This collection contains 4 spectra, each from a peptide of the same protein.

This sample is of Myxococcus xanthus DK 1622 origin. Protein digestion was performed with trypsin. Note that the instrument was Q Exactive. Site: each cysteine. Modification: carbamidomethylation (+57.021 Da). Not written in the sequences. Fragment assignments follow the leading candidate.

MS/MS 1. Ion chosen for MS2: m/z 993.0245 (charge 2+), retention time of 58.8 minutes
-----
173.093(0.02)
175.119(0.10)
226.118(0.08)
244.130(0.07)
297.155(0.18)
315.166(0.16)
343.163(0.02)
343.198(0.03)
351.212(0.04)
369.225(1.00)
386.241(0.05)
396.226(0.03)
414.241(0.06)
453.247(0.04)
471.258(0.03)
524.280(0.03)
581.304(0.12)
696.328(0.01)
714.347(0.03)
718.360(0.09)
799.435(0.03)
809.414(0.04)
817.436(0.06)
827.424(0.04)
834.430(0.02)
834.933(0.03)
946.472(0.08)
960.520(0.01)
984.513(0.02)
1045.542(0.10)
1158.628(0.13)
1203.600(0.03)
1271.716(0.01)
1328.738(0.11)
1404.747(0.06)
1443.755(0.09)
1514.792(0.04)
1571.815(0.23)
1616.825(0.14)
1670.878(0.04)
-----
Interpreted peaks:
175.119 → y1
369.225 → y3
581.304 → y5
718.360 → y6
817.436 → y7
946.472 → y8
1045.542 → y9
1158.628 → y10
1271.716 → y11
1328.738 → y12
1443.755 → y13
1514.792 → y14
1571.815 → y15
1670.878 → y16
244.130 → b3
315.166 → b4
414.241 → b5
471.258 → b6
714.347 → b9
827.424 → b10
1404.747 → b15
1616.825 → b17
351.212 → y3-H2O
226.118 → b3-H2O
297.155 → b4-H2O
396.226 → b5-H2O
453.247 → b6-H2O
524.280 → b7-H2O
696.328 → b9-H2O
809.414 → b10-H2O
386.241 → a5
799.435 → a10
984.513 → parent-NH3(2+)
173.093 → internal AT
343.163 → internal VGAD
343.198 → internal ATAV
ID: AATAVGADGIIVEVHPDPPR (0.99)

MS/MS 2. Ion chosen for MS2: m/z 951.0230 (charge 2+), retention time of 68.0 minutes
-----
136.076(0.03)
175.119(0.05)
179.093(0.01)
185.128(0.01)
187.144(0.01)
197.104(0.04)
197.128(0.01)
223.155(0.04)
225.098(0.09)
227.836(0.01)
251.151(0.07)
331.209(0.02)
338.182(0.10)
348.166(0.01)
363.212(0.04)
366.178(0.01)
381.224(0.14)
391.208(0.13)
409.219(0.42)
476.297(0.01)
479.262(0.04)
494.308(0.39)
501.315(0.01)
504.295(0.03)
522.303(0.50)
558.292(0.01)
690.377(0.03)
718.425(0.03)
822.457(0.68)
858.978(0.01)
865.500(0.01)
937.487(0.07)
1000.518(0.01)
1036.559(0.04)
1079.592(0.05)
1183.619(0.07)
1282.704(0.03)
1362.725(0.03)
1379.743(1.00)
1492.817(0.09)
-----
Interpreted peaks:
175.119 → y1
331.209 → y3
501.315 → y5
822.457 → y8
937.487 → y9
1036.559 → y10
1183.619 → y11
1282.704 → y12
1379.743 → y13
690.377 → y13(2+)
1492.817 → y14
185.128 → b2
409.219 → b4
522.303 → b5
718.425 → b7
865.500 → b8
1079.592 → b10
1362.725 → y13-NH3
391.208 → b4-H2O
504.295 → b5-H2O
381.224 → a4
494.308 → a5
197.104 → internal SH-CO
197.128 → internal PV
223.155 → internal HL-CO
225.098 → internal SH
251.151 → internal HL
338.182 → internal LSH
558.292 → internal PVFVD
ID: ALSHLPVFVDPSHGIGVR (0.99)

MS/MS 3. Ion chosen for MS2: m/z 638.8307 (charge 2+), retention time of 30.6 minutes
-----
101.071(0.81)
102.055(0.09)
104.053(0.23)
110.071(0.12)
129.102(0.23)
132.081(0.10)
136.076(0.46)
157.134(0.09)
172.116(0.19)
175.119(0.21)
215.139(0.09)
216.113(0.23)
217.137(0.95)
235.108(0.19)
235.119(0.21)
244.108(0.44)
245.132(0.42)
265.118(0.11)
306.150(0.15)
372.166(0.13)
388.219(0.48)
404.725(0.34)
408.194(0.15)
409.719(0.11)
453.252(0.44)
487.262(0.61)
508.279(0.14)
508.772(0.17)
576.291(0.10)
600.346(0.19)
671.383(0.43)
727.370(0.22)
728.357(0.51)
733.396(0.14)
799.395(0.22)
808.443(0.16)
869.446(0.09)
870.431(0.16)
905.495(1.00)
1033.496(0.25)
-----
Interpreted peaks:
175.119 → y1
487.262 → y5
600.346 → y6
671.383 → y7
808.443 → y8
404.725 → y8(2+)
905.495 → y9
453.252 → y9(2+)
244.108 → b2
372.166 → b3
508.279 → y10-H2O(2+)
508.772 → y10-NH3(2+)
869.446 → b8-H2O
870.431 → b8-NH3
216.113 → a2
235.119 → internal PH
101.071 → imm. Q
110.071 → imm. H
ID: GWQPHAIPGGTR (0.99)

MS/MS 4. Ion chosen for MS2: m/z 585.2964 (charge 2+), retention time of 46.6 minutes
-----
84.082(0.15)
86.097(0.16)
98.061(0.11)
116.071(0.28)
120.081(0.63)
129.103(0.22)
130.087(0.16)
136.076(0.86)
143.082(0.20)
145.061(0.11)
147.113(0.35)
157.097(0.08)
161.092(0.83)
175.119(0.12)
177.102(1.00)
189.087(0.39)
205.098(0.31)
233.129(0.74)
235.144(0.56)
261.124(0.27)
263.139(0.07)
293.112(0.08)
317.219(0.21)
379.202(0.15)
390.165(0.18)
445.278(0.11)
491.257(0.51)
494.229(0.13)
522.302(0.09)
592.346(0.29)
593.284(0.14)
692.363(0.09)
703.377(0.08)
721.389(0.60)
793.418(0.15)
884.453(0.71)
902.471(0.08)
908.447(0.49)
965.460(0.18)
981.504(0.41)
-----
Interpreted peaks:
147.113 → y1
317.219 → y3
445.278 → y4
592.346 → y5
721.389 → y6
884.453 → y7
981.504 → y8
491.257 → y8(2+)
189.087 → b2
129.103 → y1-H2O
130.087 → y1-NH3
703.377 → y6-H2O
161.092 → a2
233.129 → internal PY-CO
261.124 → internal PY
293.112 → internal YE
390.165 → internal PYE
84.082 → imm. K-NH3
86.097 → imm. L/I
120.081 → imm. F
136.076 → imm. Y
ID: TSPYEFQGLK (0.99)
Probably co-isolated: GFGSEVVDTMK/2 at m/z 585.28, with b2 205.098, y3 379.202, y4 494.229, y6 692.363, y8 908.447, y9 965.460

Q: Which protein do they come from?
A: Phospho-2-dehydro-3-deoxyheptonate aldolase (aroF, Q1CZH7).

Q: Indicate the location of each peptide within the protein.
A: GWQPHAIPGGTR (25-36), TSPYEFQGLK (134-143), ALSHLPVFVDPSHGIGVR (260-277), AATAVGADGIIVEVHPDPPR (286-305).

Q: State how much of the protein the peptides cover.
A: Coverage by residue: 60 of 341 (18%).